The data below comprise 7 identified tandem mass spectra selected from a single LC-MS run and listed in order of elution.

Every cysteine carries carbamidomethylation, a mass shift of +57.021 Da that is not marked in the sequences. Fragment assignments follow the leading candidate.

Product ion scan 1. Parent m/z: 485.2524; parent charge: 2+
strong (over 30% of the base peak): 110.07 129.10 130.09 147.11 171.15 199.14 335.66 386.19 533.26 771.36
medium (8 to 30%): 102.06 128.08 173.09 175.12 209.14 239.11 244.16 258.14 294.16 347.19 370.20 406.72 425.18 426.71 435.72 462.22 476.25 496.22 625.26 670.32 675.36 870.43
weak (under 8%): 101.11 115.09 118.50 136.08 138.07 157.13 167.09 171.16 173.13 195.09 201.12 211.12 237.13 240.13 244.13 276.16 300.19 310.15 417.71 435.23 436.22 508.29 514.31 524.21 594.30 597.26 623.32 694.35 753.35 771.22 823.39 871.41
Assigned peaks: a(2) (171.15) | y(7) (771.36) | y(7)^2 (386.19) | y(1)-18 (129.10) | y(1) (147.11) | Imm-H (110.07) | b(2) (199.14) | y(5) (533.26) | y(6)^2 (335.66) | y(1)-17 (130.09) | y(8)^2 (435.72) | y(6) (670.32) | internal TH (239.11) | precursor-18^2 (476.25) | y(3) (347.19) | internal THAD (425.18) | Imm-E (102.06) | y(4) (462.22) | y(8) (870.43) | y(2)-18 (258.14) | y(8)-18^2 (426.71) | internal VT (201.12) | b(7) (694.35) | b(8) (823.39) | b(6) (623.32) | y(7)-18 (753.35) | internal THA (310.15) | internal VT-28 (173.13) | b(3) (300.19) | b(5) (508.29) | internal TH-28 (211.12) | y(2) (276.16) | Imm-K (101.11)
Top hit: VVTHADAEK
Assignment confidence: 0.99
Alternatives: none
Calculated mass: 968.4927 Da
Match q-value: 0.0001
Organism: Marchantia polymorpha

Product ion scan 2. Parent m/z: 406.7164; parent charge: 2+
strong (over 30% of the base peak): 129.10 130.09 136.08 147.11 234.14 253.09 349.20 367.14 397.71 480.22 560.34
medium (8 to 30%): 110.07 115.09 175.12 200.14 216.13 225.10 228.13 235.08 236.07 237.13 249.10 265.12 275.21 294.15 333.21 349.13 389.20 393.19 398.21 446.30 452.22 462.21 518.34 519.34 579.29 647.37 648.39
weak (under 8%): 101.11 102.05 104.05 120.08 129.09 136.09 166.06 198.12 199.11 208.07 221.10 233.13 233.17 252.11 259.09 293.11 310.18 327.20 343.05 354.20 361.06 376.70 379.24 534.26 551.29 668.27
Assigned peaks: y(1)-18 (129.10) | b(2) (253.09) | y(1) (147.11) | y(2) (234.14) | b(4) (480.22) | y(6)^2 (349.20) | y(1)-17 (130.09) | b(3) (367.14) | y(5) (560.34) | precursor-18^2 (397.71) | y(2)-18 (216.13) | Imm-H (110.07) | precursor-17^2 (398.21) | a(2) (225.10) | b(5) (579.29) | internal NL (228.13) | b(3)-18 (349.13) | b(4)-18 (462.21) | y(3) (333.21) | a(4) (452.22) | y(4) (446.30) | internal NL-28 (200.14) | b(2)-18 (235.08) | internal NLV (327.20) | internal HN (252.11) | a(5) (551.29) | Imm-K (101.11)
Top hit: DHNLVSK
Assignment confidence: 0.99
Alternatives: none
Calculated mass: 811.4188 Da
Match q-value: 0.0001
Organism: Marchantia polymorpha

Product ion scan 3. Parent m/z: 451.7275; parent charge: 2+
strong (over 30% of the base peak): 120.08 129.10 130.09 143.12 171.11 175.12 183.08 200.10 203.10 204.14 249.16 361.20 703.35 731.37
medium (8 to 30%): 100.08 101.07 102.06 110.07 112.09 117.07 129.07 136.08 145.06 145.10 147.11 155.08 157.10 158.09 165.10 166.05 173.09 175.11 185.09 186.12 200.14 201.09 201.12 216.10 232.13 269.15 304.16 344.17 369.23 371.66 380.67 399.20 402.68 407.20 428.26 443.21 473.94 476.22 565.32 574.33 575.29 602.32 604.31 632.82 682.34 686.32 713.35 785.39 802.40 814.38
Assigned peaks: y(2) (361.20) | y(5) (703.35) | y(1) (175.12) | b(2) (200.10) | b(2)-17 (183.08) | y(4) (575.29) | y(3) (476.22) | Imm-Q (101.07) | y(6)-17 (814.38) | Imm-R-17 (112.09) | y(5)-17 (686.32) | y(1)-17 (158.09) | y(2)-17 (344.17) | y(6)-18^2 (407.20)
Top hit: AQQVDWR
Assignment confidence: 0.99
Alternatives: none
Calculated mass: 901.4406 Da
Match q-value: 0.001
Organism: Marchantia polymorpha

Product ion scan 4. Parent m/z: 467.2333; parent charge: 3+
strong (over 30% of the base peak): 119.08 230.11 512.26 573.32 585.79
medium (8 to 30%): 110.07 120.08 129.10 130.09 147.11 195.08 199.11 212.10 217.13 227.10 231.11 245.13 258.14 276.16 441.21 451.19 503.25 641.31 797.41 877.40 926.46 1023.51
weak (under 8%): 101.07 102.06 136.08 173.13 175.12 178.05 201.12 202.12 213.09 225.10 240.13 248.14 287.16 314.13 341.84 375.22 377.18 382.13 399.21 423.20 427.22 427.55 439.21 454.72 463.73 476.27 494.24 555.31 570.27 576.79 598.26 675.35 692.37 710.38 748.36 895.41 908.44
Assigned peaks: y(9)^2 (512.26) | b(2) (230.11) | y(5) (573.32) | y(10)^2 (585.79) | Imm-F (120.08) | y(1) (147.11) | y(1)-18 (129.10) | y(7) (797.41) | y(8) (926.46) | y(1)-17 (130.09) | b(2) iso1 (231.11) | internal PE (227.10) | Imm-H (110.07) | internal PT (199.11) | internal FP-28 (217.13) | y(2)-18 (258.14) | y(9) (1023.51) | y(2) (276.16) | internal PESH (451.19) | y(9)-18^2 (503.25) | b(2)-18 (212.10) | y(11)-17^2 (641.31) | internal FP (245.13) | y(7)^2 (399.21) | internal TV-28 (173.13) | y(6) (710.38) | internal PTVE (427.22) | Imm-Q (101.07) | y(3) (375.22) | y(5)^2 (287.16) | a(2) (202.12) | y(9)^3 (341.84) | internal SHPT (423.20) | y(8)-18^2 (454.72) | internal PES (314.13) | b(3) (377.18) | internal SH (225.10) | y(8)^2 (463.73) | y(5)-18 (555.31) | y(10)-18^2 (576.79) | b(2)-17 (213.09) | y(8)-18 (908.44) | y(4) (476.27) | Imm-E (102.06) | internal TV (201.12) | y(6)-18 (692.37)
Top hit: TQFPESHPTVEK
Assignment confidence: 0.99
Alternatives: none
Calculated mass: 1398.6779 Da
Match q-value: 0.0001

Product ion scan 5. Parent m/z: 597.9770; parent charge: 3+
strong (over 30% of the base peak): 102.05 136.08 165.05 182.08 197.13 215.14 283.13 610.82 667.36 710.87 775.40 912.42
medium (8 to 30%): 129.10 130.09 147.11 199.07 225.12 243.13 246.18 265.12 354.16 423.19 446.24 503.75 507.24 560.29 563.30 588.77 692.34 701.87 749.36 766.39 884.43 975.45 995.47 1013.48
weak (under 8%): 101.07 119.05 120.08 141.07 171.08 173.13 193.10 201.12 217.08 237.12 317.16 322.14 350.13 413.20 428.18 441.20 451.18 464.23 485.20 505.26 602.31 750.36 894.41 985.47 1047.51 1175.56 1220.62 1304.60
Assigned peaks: y(10)^2 (610.82) | y(12)^2 (710.87) | y(13)^2 (775.40) | a(2) (215.14) | a(1) (102.05) | y(11)^2 (667.36) | b(2)-18 (225.12) | y(1) (147.11) | y(13)-18^2 (766.39) | y(9)^2 (560.29) | y(1)-18 (129.10) | y(2) (246.18) | b(2) (243.13) | y(8)^2 (503.75) | internal ES-18 (199.07) | y(7)^2 (446.24) | y(12)-18^2 (701.87) | b(3)-18 (354.16) | y(1)-17 (130.09) | b(4)-18 (441.20) | internal SL-28 (173.13) | y(10)-17^2 (602.31) | internal ES (217.08) | Imm-Q (101.07) | internal SL (201.12) | y(10) (1220.62)
Top hit: ELESLTLDRETMQVK
Assignment confidence: 0.99
Alternatives: none
Calculated mass: 1790.9084 Da
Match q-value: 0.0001
Likely interfering peptide: KGMFVEGYTY, charge 2, m/z 597.78; its peaks: y(1) (182.08) | y(2) (283.13) | b(3) (317.16) | b(4) (464.23) | b(5) (563.30) | b(6) (692.34) | b(7) (749.36) | b(8) (912.42) | b(9) (1013.48)

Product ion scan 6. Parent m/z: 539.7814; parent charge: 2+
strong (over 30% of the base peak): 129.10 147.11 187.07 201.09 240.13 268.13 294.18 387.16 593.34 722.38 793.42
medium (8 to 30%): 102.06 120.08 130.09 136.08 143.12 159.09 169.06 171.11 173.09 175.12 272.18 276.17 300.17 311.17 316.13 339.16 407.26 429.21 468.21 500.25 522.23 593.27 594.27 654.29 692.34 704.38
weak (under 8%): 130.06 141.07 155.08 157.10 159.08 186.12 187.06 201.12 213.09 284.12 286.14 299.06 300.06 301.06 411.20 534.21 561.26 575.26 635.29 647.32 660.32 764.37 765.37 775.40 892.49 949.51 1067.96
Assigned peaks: y(6) (793.42) | y(2) (294.18) | y(4) (593.34) | y(5) (722.38) | b(3)-18 (268.13) | b(2) (187.07) | y(1) (147.11) | internal AE (201.09) | y(1)-18 (129.10) | internal AEW (387.16) | y(3) (407.26) | b(2)-18 (169.06) | b(4)-18 (339.16) | b(5)-18 (468.21) | Imm-F (120.08) | Imm-W (159.09) | y(1)-17 (130.09) | a(1) (102.06) | internal VA (171.11) | internal EW (316.13) | internal AEWI (500.25) | b(6)-18 (654.29) | y(2)-18 (276.17) | internal VA-28 (143.12) | internal AE-28 (173.09) | internal EWI (429.21) | a(2) (159.08) | y(7) (892.49) | y(8) (949.51) | internal GV (157.10) | internal EWI-18 (411.20) | b(3) (286.14)
Top hit: EGVAEWIFK
Assignment confidence: 0.99
Alternatives: none
Calculated mass: 1077.5495 Da
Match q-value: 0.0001
Organism: Marchantia polymorpha

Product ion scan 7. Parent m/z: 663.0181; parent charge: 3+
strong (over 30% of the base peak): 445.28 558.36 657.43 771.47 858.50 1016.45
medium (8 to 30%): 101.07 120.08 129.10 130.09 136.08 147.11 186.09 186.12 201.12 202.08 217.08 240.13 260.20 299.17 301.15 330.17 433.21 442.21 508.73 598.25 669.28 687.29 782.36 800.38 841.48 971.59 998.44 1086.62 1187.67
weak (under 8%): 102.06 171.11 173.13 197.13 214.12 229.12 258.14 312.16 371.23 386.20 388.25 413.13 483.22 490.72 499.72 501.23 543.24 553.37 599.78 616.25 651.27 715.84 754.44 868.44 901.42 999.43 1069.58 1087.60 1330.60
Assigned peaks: y(5) (558.36) | y(4) (445.28) | y(8) (858.50) | b(9) (1016.45) | y(7) (771.47) | y(6) (657.43) | y(1)-18 (129.10) | b(6)-18 (669.28) | internal TD (217.08) | y(1) (147.11) | y(2) (260.20) | b(2)-18 (240.13) | internal LGQ (299.17) | b(6) (687.29) | b(7) (800.38) | y(10) (1086.62) | internal LS (201.12) | y(8)-17 (841.48) | b(7)-18 (782.36) | b(9)-18 (998.44) | internal SN (202.08) | y(9) (971.59) | b(9)^2 (508.73) | internal GQ (186.09) | internal SNV (301.15) | b(5)-18 (598.25) | y(1)-17 (130.09) | y(11) (1187.67) | internal NV-28 (186.12) | b(8)-18^2 (442.21) | internal LTD (330.17) | Imm-Q (101.07) | b(5) (616.25) | y(10)-17 (1069.58) | b(12) (1330.60) | b(9)-18^2 (499.72) | y(3)-17 (371.23) | b(4)-18 (483.22) | internal NV (214.12) | b(11)-18^2 (599.78) | y(3) (388.25) | b(4) (501.23) | internal DL (229.12) | y(7)-17 (754.44) | internal LTD-18 (312.16) | b(9)-17 (999.43) | b(3) (386.20) | internal LG (171.11) | b(8) (901.42) | a(1) (102.06) | internal LS-28 (173.13) | b(2) (258.14)
Top hit: EKQDDALTDLSNVLGQLK
Assignment confidence: 0.99
Alternatives: none
Calculated mass: 1986.0269 Da
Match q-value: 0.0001

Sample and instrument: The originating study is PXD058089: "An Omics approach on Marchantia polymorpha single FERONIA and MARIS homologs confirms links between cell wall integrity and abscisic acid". This one is from Marchantia polymorpha. Sample details: run type: fraction series; material: thallus with rhizoids; pooled conditions: Tak-1, Tak-2, Mpfer-1, Mpmri-1; extract: strong cation exchange fractionation; fraction: SCX fraction 7. Enzyme used for proteolysis: trypsin. MS2 spectra: HCD, acquired on Q Exactive Plus.